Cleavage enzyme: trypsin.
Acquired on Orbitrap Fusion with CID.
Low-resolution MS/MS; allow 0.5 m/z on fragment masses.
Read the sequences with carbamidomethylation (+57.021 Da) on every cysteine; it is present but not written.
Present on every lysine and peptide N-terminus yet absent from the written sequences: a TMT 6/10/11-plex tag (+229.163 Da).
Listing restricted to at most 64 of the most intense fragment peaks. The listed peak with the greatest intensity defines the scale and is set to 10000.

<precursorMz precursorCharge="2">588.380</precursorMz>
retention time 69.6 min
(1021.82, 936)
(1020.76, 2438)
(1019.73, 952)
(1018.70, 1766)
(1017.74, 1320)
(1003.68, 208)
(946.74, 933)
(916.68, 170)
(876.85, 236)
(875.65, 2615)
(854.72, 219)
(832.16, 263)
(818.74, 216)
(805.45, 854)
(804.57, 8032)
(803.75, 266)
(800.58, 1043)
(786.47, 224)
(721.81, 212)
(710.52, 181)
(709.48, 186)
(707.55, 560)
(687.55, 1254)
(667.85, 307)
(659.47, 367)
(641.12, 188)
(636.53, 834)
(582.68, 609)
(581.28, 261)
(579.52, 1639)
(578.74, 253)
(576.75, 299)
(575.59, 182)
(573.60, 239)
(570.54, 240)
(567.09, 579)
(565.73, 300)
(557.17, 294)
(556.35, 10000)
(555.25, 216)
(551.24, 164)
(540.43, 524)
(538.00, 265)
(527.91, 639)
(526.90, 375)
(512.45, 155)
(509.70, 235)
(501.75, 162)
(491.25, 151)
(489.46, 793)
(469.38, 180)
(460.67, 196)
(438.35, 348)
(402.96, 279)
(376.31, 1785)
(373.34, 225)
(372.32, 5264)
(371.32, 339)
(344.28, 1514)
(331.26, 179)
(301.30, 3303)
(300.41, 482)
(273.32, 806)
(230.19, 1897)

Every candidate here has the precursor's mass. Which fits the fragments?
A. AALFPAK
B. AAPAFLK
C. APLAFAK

Which one? B, AAPAFLK. b and y ions matched: 8 for A, 14 for B and 6 for C.

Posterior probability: 98%
Peak annotations: {"376.31": "y1+", "489.46": "y2+", "636.53": "y3+", "707.55": "y4+", "804.57": "y5+", "402.96": "y5++", "875.65": "y6+", "438.35": "y6++", "301.30": "b1+", "372.32": "b2+", "469.38": "b3+", "540.43": "b4+", "687.55": "b5+", "800.58": "b6+", "273.32": "a1+", "344.28": "a2+", "659.47": "a5+", "579.52": "parent-H2O++", "373.34": "b2+ 13C", "805.45": "y5+ 13C", "876.85": "y6+ 13C"}